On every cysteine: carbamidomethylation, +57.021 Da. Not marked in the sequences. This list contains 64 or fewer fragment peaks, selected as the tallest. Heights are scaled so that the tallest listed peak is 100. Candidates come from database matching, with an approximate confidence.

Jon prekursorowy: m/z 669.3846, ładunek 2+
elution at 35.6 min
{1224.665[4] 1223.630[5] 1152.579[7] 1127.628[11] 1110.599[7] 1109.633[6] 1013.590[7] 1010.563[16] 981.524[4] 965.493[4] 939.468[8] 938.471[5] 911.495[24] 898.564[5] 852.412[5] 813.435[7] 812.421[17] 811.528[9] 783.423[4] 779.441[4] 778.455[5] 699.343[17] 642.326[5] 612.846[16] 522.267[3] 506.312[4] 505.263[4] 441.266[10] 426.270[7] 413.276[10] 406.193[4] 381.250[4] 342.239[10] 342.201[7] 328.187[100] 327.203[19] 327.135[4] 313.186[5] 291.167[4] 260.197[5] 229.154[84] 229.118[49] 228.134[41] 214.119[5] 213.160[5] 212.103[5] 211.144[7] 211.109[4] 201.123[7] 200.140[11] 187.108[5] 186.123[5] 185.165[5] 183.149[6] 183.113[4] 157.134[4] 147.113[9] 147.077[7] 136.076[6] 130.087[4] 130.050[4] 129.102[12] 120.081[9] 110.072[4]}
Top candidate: IPNDSPDLLILK
ID confidence: almost certain, 99%
PTMs: none
Elemental formula: C61H104N14O19
Calculated mass: 1336.7602 Da
Mass error: -4.2 ppm
Cleavages seen: 9 of 11
Species: Saccharomyces cerevisiae
Neutral mass: 1336.755 Da
Order not fixed by the main ion series: P6-L8
Peaks accounted for: 612.846 = y11 2+; 129.102 = y1-H2O; 1127.628 = y10; 441.266 = y8-NH3 2+; 811.528 = y7; 147.113 = y1; 1110.599 = y10-NH3; 1013.590 = y9; 211.144 = b2; 183.149 = a2; 1109.633 = y10-H2O; 852.412 = b8; 260.197 = y2; 898.564 = y8; 130.087 = y1-NH3; 965.493 = b9

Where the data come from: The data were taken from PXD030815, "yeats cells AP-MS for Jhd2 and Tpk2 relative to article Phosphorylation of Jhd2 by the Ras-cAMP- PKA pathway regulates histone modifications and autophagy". Sample: Saccharomyces cerevisiae. Conditions of this sample: material: affinity-purified protein complexes from cell lysate; medium: YPD rich medium; time: grown to OD600 1.0; extract: anti-FLAG or IgG bead affinity purification, on-bead trypsin digest. Digest: trypsin. MS instrument: Q Exactive HF | fragmentation: HCD.